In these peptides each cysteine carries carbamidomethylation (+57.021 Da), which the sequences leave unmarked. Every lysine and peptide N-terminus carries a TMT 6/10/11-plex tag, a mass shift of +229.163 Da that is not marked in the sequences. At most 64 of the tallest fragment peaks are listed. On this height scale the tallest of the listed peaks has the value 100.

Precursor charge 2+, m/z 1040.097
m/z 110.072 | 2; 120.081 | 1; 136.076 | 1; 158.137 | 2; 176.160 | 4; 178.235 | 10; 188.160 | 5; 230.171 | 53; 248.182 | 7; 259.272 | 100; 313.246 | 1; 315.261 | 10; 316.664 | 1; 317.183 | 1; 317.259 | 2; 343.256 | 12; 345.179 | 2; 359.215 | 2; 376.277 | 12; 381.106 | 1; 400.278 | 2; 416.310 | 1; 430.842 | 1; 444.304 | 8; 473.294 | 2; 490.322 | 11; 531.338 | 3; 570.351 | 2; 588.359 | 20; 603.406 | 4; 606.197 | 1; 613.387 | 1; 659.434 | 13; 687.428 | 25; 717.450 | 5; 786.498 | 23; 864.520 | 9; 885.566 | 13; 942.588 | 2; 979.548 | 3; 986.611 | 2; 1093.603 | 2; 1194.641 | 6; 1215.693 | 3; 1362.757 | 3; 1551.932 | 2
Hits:
1. LTSGVVVTNDFNLNK 99%
Mods: only the fixed ones; Elemental formula: C87[13C]8H157N21[15N]2O28; Calculated mass: 2078.1777 Da; Matched intensity: 62%; Cleavages seen: 14 of 14; Protein's organism: Bacillus subtilis; Order not fixed by the main ion series: none
Marked peaks: 120.081 immonium F, 230.171 tag ion, 315.261 a1, 343.256 b1, 345.179 internal-TSGV, 376.277 y1, 416.310 a2, 444.304 b2, 473.294 y2-NH3, 490.322 y2, 531.338 b3, 570.351 b4-H2O, 588.359 b4, 603.406 y3, 659.434 a5, 687.428 b5, 717.450 y4, 786.498 b6, 864.520 y5, 885.566 b7, 979.548 y6, 986.611 b8, 1194.641 y8, 1215.693 b10, 1362.757 b11

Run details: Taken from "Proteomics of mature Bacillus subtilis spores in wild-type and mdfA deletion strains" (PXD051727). Species sampled: Bacillus subtilis PY79. Sample conditions: strain: PY79; material: mature spores; extract: high pH reversed-phase peptide fraction; fraction: 6. The proteins were cleaved with trypsin. MS instrument: Orbitrap Fusion.